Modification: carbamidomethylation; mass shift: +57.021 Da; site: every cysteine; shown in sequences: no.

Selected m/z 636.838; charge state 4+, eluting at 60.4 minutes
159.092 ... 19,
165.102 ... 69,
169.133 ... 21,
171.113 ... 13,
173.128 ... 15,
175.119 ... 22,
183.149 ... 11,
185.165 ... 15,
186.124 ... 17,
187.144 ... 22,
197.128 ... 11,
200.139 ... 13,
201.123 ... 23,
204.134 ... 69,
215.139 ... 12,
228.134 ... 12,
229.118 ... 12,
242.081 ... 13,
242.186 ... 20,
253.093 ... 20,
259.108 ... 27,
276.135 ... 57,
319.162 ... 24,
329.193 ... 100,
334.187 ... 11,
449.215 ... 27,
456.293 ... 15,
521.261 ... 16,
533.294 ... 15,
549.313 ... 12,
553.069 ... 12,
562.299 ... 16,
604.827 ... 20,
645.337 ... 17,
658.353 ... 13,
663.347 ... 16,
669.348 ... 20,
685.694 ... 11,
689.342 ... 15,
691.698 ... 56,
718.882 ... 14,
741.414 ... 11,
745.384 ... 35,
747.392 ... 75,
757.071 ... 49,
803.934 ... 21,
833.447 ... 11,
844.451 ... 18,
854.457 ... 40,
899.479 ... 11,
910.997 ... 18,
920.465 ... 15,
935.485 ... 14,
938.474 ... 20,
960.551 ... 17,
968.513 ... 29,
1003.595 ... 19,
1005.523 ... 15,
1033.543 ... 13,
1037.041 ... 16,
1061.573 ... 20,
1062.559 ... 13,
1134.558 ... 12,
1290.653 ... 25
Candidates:
1. FQPVHDLTIGVEFGARMITIDGK - secure, 99%
Modified residues: none
Calculated monoisotopic mass: 2543.3206 Da
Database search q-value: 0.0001
Protein match: Ras-related protein Rab-2 (Rab2, O18333)
Species: Drosophila melanogaster
Measured neutral mass: 2543.323 Da
Order taken from the database: F1-Q2, P3-V4, G14-I18, T19-I20, G22-K23
Ions assigned: {"169.133": "internal-PV-CO", "171.113": "internal-IG", "186.124": "y2-H2O", "187.144": "internal-LT-CO", "197.128": "internal-PV", "201.123": "internal-DL-CO", "204.134": "y2", "215.139": "internal-LT", "229.118": "internal-DL", "253.093": "internal-HD", "259.108": "b2-NH3", "276.135": "b2", "319.162": "y3", "334.187": "internal-PVH", "449.215": "internal-PVHD", "533.294": "y5", "562.299": "internal-PVHDL", "604.827": "y11(2+)", "663.347": "internal-PVHDLT", "669.348": "y12(2+)", "691.698": "y19(3+)", "718.882": "y13(2+)", "747.392": "y14(2+)", "757.071": "y21(3+)", "803.934": "y15(2+)", "854.457": "y16(2+)", "910.997": "y17(2+)", "920.465": "b8-H2O", "938.474": "b8", "968.513": "y18(2+)", "1033.543": "b9-H2O", "1037.041": "y19(2+)", "1061.573": "y10"}

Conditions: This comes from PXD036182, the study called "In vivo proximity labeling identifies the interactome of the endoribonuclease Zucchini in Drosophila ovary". Derived from Drosophila melanogaster. Conditions of this sample: material: ovary; genotype: transgenic Zucchini-TurboID; treatment: bait: Zucchini-TurboID; extract: streptavidin-enriched biotinylated peptides. The digest was prepared with trypsin. Fragment spectra were generated by HCD and measured on Orbitrap Eclipse.